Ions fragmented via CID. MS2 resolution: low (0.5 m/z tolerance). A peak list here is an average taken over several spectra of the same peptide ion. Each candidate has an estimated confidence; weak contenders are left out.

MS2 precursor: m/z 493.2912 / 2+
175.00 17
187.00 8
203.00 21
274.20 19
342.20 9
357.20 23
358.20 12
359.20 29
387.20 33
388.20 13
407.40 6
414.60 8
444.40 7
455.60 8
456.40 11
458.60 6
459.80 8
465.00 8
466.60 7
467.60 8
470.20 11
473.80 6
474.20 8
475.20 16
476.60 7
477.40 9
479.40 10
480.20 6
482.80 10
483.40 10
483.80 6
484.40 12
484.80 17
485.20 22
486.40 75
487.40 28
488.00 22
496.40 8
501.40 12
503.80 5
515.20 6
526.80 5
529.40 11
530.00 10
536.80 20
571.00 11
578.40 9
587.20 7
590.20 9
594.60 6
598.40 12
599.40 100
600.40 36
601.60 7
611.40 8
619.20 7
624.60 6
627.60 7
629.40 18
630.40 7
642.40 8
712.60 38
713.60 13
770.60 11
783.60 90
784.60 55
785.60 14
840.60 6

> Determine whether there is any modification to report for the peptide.
No, none to report.

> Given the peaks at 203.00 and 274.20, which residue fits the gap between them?
Measured gap 71.20 versus residue mass 71.04: a match to alanine (A).

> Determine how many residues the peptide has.
9 residues in total.

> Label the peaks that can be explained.
203.00 b2, 274.20 b3, 357.20 y3 or y6++, 387.20 b4, 484.40 p-H2O++, 486.40 y4, 487.40 y4 iso1, 599.40 y5, 600.40 y5 iso1, 611.40 b6-H2O, 629.40 b6, 630.40 b6 iso1, 712.60 y6, 713.60 y6 iso1, 783.60 y7, 784.60 y7 iso1

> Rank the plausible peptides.
AMAILEPLK
Probability: 99%
Other candidates: none

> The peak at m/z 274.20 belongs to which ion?
At m/z 274.20 the ion is b3, which denotes the first 3 residues (AMA), charge 1+.

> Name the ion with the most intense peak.
The ion y5 accounts for m/z 599.40: the last 5 residues (LEPLK), charge 1+.

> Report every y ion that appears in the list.
y4, y5, y6 and y7.

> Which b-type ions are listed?
b2, b3, b4 and b6.